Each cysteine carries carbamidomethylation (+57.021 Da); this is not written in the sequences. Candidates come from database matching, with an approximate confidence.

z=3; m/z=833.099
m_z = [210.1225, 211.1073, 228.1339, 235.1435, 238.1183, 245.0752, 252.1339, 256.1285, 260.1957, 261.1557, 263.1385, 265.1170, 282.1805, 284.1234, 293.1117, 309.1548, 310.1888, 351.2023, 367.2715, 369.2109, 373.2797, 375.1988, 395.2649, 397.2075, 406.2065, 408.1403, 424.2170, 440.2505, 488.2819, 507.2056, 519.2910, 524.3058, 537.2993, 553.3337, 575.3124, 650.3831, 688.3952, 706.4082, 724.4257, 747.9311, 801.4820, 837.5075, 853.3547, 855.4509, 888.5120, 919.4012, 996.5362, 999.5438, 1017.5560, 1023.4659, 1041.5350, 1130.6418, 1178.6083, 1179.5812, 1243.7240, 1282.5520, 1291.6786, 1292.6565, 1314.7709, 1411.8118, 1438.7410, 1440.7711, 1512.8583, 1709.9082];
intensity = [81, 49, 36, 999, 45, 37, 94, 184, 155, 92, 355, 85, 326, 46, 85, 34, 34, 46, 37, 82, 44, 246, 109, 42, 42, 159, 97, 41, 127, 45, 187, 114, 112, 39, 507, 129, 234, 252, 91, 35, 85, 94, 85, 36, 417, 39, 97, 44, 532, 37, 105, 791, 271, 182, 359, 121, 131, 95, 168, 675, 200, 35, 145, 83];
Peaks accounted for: y_2 260.20, y_3 373.28, y_5 650.38, y_8 1041.54, y_10 1291.68, y_11 1438.74, y_14 1709.91, y_14++ 855.45, b_2 263.14, b_4 507.21, a_2 235.14, PAL internal 282.18, DPA internal 284.12, PALS internal 369.21, DPAL internal 397.21, YED internal 408.14, PALSA internal 440.25, PALSAI internal 553.33
Suggested sequence: VYEDPALSAIFLHNNYNYILK [secure]
Modifications: none | Chemical formula: C118H173N27O33 | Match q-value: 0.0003 | Measured neutral mass: 2496.275 Da | Stretches of unproven order: V1-Y2, E3-D4, P5-L7, S8-I10, L12-H13, N14-Y16, N17-Y18, L20-K21

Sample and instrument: The origin of the sample is Mus musculus. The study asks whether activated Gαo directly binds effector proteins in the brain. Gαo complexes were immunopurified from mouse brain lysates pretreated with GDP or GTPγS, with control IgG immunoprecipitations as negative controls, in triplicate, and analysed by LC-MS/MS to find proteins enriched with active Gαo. Cleavage enzyme: trypsin. The measurements used Q Exactive Plus as the mass spectrometer and HCD for fragmentation.